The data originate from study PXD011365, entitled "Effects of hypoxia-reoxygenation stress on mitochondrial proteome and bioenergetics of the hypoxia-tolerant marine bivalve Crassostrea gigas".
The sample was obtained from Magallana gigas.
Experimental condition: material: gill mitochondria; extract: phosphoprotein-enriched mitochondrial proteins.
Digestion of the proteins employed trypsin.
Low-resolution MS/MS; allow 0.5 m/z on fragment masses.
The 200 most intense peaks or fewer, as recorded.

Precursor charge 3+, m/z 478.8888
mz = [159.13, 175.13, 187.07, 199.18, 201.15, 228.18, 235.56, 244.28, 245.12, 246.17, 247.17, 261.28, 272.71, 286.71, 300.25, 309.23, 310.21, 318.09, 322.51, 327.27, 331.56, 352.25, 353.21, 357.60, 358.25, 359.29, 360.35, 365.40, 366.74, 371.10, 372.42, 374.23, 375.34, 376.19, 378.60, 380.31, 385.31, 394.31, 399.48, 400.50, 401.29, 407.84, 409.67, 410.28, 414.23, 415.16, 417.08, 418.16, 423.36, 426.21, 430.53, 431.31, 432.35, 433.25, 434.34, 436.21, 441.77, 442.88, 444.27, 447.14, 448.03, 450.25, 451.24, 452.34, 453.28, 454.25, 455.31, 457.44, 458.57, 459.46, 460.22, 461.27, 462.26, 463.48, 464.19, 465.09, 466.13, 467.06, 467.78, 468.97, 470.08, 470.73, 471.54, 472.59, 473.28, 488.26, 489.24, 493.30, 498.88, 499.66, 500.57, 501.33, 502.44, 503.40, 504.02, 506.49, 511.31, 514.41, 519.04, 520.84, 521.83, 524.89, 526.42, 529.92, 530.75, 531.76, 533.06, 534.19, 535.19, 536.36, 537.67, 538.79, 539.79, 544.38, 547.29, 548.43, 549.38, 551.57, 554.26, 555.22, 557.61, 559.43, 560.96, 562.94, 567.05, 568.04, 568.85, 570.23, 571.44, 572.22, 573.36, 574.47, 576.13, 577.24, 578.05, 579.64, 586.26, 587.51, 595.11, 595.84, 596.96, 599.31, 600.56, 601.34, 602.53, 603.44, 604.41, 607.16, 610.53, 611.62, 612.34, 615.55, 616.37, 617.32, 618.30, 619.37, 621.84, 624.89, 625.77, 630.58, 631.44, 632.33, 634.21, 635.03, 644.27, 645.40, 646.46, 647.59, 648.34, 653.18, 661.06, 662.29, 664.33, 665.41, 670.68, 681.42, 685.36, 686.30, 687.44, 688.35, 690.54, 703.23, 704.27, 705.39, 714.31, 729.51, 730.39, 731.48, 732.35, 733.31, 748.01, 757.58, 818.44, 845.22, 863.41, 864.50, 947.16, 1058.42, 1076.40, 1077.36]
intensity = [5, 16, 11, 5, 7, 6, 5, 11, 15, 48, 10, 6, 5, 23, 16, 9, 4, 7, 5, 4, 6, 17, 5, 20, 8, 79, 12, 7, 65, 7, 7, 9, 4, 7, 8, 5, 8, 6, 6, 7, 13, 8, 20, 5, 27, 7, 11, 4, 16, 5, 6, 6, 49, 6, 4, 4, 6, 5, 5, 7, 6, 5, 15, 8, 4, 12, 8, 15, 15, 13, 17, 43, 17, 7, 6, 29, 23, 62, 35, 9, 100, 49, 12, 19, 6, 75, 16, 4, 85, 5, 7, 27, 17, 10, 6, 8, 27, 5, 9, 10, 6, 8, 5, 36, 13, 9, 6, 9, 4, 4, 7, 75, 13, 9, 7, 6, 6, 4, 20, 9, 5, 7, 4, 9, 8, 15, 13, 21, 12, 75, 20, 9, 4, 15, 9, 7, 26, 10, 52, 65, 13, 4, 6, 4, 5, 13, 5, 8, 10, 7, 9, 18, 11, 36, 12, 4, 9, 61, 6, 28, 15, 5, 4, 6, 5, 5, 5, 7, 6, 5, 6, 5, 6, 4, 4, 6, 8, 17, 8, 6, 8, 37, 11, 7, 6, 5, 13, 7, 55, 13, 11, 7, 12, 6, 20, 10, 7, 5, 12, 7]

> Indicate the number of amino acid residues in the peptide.
13 residues in total.

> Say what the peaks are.
y(1) at 175.13, y(2) at 246.17, y(3) at 359.29, y(4) at 488.26, y(5) at 617.32, y(6) at 732.35, y(6)^2+ at 366.74, y(7) at 863.41, y(7)^2+ at 432.35, y(8)^2+ at 467.78, y(9)^2+ at 511.31, y(11)^2+ at 624.89, b(2) at 187.07, b(3) at 300.25, b(4) at 414.23, b(5) at 501.33, b(6) at 572.22, b(6)^2+ at 286.71, b(7) at 703.23, b(7)^2+ at 352.25, b(8)^2+ at 409.67, b(10) at 1076.40, b(10)^2+ at 538.79, b(11)^2+ at 595.11, b(6)-H2O at 554.26, b(10)-H2O^2+ at 529.92, y(3) iso1 at 360.35, b(4) iso1 at 415.16, y(4) iso1 at 489.24, b(6)-H2O iso1 at 555.22, b(6) iso1 at 573.36, y(5) iso1 at 618.30, b(7) iso1 at 704.27, y(6) iso1 at 733.31, y(7) iso1 at 864.50, b(10) iso1 at 1077.36

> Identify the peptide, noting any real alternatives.
1) DALNSAMDEELAR	confident, 99%